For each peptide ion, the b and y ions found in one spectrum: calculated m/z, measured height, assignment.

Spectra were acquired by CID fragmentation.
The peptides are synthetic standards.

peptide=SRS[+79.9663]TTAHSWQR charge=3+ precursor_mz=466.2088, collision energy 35
```text
175.119 (700) = y(1)
244.140 (600) = b(2)
245.132 (200) = y(3)++
288.648 (300) = y(4)++
303.178 (600) = y(2)
342.639 (100) = b(6)++
357.178 (6001) = y(5)++
392.696 (1300) = y(6)++
411.139 (5000) = b(3)
443.220 (1300) = y(7)++
454.685 (8198) = b(8)++
489.257 (3000) = y(3)
493.744 (2100) = y(8)++
512.186 (100) = b(4)
547.724 (400) = b(9)++
576.289 (10000) = y(4)
577.243 (3799) = y(9)++
611.754 (700) = b(10)++
613.234 (300) = b(5)
684.271 (1000) = b(6)
713.348 (900) = y(5)
784.385 (200) = y(6)
```

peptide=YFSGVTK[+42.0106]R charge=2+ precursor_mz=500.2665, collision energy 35
```text
175.119 (200) = y(1)
311.139 (3899) = b(2)
345.224 (700) = y(2)
398.171 (1000) = b(3)
418.735 (200) = y(7)++
446.272 (2900) = y(3)
455.193 (100) = b(4)
545.341 (400) = y(4)
554.261 (1200) = b(5)
602.362 (1500) = y(5)
655.309 (200) = b(6)
689.394 (10000) = y(6)
825.414 (200) = b(7)
836.462 (300) = y(7)
```

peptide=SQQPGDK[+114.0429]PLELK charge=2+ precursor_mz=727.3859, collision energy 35
```text
216.098 (600) = b(2)
260.197 (400) = y(2)
344.156 (1700) = b(3)
389.239 (300) = y(3)
421.261 (100) = y(6)++
498.231 (100) = b(5)
502.324 (200) = y(4)
507.285 (200) = y(8)++
555.811 (3000) = y(9)++
597.791 (300) = b(10)++
599.376 (2100) = y(5)
613.258 (5098) = b(6)
619.841 (1100) = y(10)++
654.333 (200) = b(11)++
683.870 (300) = y(11)++
841.514 (2500) = y(6)
855.396 (1100) = b(7)
956.541 (300) = y(7)
1013.563 (500) = y(8)
1065.532 (200) = b(9)
1110.615 (10000) = y(9)
1194.575 (900) = b(10)
1238.674 (400) = y(10)
1307.659 (400) = b(11)
```

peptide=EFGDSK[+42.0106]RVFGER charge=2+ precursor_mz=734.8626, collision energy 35
```text
361.183 (500) = y(3)
431.706 (200) = b(7)++
449.167 (100) = b(4)
467.267 (200) = y(7)++
508.251 (800) = y(4)
510.783 (10000) = y(8)++
568.296 (200) = y(9)++
596.807 (600) = y(10)++
607.320 (900) = y(5)
647.807 (100) = b(11)++
670.341 (5400) = y(11)++
706.304 (100) = b(6)
862.405 (300) = b(7)
933.526 (200) = y(7)
961.474 (300) = b(8)
1108.542 (300) = b(9)
1165.564 (300) = b(10)
1294.606 (1500) = b(11)
```

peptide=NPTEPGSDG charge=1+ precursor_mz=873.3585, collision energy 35
```text
278.098 (200) = y(3)
335.120 (100) = y(4)
432.173 (10000) = y(5)
442.193 (1400) = b(4)
561.215 (900) = y(6)
596.267 (100) = b(6)
662.263 (300) = y(7)
683.299 (500) = b(7)
759.316 (1300) = y(8)
798.326 (1200) = b(8)
```

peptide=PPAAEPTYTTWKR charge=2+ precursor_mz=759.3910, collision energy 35
```text
266.150 (600) = b(3)
303.214 (200) = y(2)
337.187 (1000) = b(4)
466.230 (3201) = b(5)
489.293 (300) = y(3)
526.780 (1100) = y(8)++
590.341 (300) = y(4)
591.301 (200) = y(9)++
626.820 (400) = y(10)++
662.338 (700) = y(11)++
691.389 (500) = y(5)
710.865 (7300) = y(12)++
854.452 (300) = y(6)
955.500 (300) = y(7)
1029.489 (200) = b(10)
1052.552 (10000) = y(8)
1181.595 (1300) = y(9)
1215.568 (200) = b(11)
1252.632 (900) = y(10)
1323.669 (800) = y(11)
1343.663 (1400) = b(12)
1420.722 (500) = y(12)
```

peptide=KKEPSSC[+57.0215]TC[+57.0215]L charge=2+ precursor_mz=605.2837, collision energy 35
```text
257.197 (833) = b(2)
285.666 (278) = b(5)++
292.133 (1528) = y(2)
329.182 (417) = b(6)++
386.240 (2084) = b(3)
393.180 (1111) = y(3)
409.197 (417) = b(7)++
459.721 (695) = b(8)++
483.293 (417) = b(4)
539.736 (8750) = b(9)++
541.236 (972) = y(9)++
553.211 (1945) = y(4)
570.325 (1111) = b(5)
640.243 (555) = y(5)
657.357 (1250) = b(6)
727.275 (695) = y(6)
817.387 (1945) = b(7)
824.328 (10000) = y(7)
918.435 (3611) = b(8)
953.370 (2222) = y(8)
1078.466 (278) = b(9)
1081.465 (1945) = y(9)
```

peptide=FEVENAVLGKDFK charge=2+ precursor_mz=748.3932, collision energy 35
```text
277.118 (2400) = b(2)
294.181 (4399) = y(2)
354.208 (200) = y(6)++
376.187 (900) = b(3)
409.208 (1500) = y(3)
496.282 (700) = y(9)++
505.229 (600) = b(4)
537.303 (1000) = y(4)
544.293 (700) = b(10)++
560.803 (600) = y(10)++
594.325 (5000) = y(5)
601.806 (1200) = b(11)++
610.338 (8301) = y(11)++
619.272 (1000) = b(5)
674.859 (1899) = y(12)++
675.340 (1300) = b(12)++
690.309 (4800) = b(6)
707.409 (6099) = y(6)
789.378 (1500) = b(7)
806.477 (3999) = y(7)
877.514 (2500) = y(8)
902.462 (1100) = b(8)
959.483 (900) = b(9)
991.557 (4700) = y(9)
1087.578 (500) = b(10)
1120.600 (3301) = y(10)
1202.605 (10000) = b(11)
1219.668 (2500) = y(11)
1348.711 (900) = y(12)
1349.674 (1899) = b(12)
```

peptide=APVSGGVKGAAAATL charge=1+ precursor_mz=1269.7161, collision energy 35
```text
469.241 (555) = b(6)
568.309 (3057) = b(7)
696.404 (3333) = b(8)
702.414 (3611) = y(8)
753.425 (1666) = b(9)
801.483 (833) = y(9)
824.462 (4443) = b(10)
858.504 (833) = y(10)
895.500 (8887) = b(11)
915.526 (1666) = y(11)
966.537 (10000) = b(12)
1002.558 (5000) = y(12)
1101.626 (1666) = y(13)
1198.679 (1389) = y(14)
```

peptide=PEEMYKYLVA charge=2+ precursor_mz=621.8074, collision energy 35
```text
189.123 (575) = y(2)
227.103 (1724) = b(2)
356.145 (2644) = b(3)
465.271 (345) = y(4)
471.207 (345) = b(7)++
487.186 (3447) = b(4)
508.760 (345) = y(8)++
527.749 (2874) = b(8)++
573.281 (230) = y(9)++
577.284 (3794) = b(9)++
593.366 (2413) = y(5)
650.249 (10000) = b(5)
756.429 (2184) = y(6)
778.344 (1724) = b(6)
887.470 (1494) = y(7)
941.407 (1035) = b(7)
1016.512 (3679) = y(8)
1054.491 (5288) = b(8)
1145.555 (690) = y(9)
1153.560 (460) = b(9)
```

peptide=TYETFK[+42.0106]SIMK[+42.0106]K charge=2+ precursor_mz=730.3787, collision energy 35
```text
265.118 (1700) = b(2)
317.218 (2300) = y(2)
394.161 (1300) = b(3)
409.744 (100) = y(6)++
448.259 (5498) = y(3)
450.211 (100) = b(7)++
483.278 (200) = y(7)++
495.209 (1300) = b(4)
533.802 (300) = y(8)++
561.343 (2900) = y(4)
598.323 (2400) = y(9)++
642.277 (1300) = b(5)
648.375 (10000) = y(5)
657.326 (100) = b(10)++
679.855 (700) = y(10)++
812.383 (3401) = b(6)
818.480 (6499) = y(6)
899.415 (1100) = b(7)
965.549 (3799) = y(7)
1012.499 (1400) = b(8)
1066.597 (6802) = y(8)
1143.539 (1500) = b(9)
1195.639 (5498) = y(9)
1313.645 (4500) = b(10)
```